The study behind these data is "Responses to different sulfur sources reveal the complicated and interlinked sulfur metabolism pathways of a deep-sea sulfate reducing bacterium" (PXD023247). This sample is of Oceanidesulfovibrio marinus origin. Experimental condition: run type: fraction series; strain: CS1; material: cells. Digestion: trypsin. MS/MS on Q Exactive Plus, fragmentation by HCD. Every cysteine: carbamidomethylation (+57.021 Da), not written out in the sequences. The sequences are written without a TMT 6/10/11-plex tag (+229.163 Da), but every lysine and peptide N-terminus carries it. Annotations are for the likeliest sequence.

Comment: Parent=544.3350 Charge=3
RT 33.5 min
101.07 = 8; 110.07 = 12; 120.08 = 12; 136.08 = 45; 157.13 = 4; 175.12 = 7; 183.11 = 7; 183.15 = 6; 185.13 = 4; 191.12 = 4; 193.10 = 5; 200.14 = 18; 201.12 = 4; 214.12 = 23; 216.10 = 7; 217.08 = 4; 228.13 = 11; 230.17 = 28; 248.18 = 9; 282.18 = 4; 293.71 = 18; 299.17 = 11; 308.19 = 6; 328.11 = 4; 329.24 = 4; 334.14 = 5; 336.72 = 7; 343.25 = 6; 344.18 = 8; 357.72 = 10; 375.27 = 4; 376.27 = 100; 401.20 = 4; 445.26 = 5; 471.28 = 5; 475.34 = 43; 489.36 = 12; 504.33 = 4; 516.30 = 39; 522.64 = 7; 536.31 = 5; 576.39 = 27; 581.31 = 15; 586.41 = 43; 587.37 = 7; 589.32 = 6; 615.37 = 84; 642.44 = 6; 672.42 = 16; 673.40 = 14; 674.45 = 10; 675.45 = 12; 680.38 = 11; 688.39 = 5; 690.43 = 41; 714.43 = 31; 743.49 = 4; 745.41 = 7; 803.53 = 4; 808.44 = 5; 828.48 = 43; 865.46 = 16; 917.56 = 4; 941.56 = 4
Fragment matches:
183.11	internal TV-18
200.14	internal NI-28
201.12	internal TV
214.12	internal VN
216.10	internal NT
228.13	internal NI
230.17	intact tag
336.72	y_4-18^2
376.27	y_1
445.26	b_3
475.34	y_2
516.30	b_4
576.39	y_3
587.37	a_5
615.37	b_5
672.42	y_4-18
673.40	y_4-17
690.43	y_4
714.43	b_6
803.53	y_5
828.48	b_7
917.56	y_6
941.56	b_8
Best candidate: AGSAVVNINTVK - 99%
Chemical formula: C66[13C]8H129N17[15N]2O21; Error: +0.7 ppm; Explained intensity: 60%; Backbone bonds with an ion: 9 of 11; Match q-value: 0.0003; Protein's organism: Oceanidesulfovibrio marinus; Neutral mass: 1629.983 Da; Stretches of unproven order: A1-S3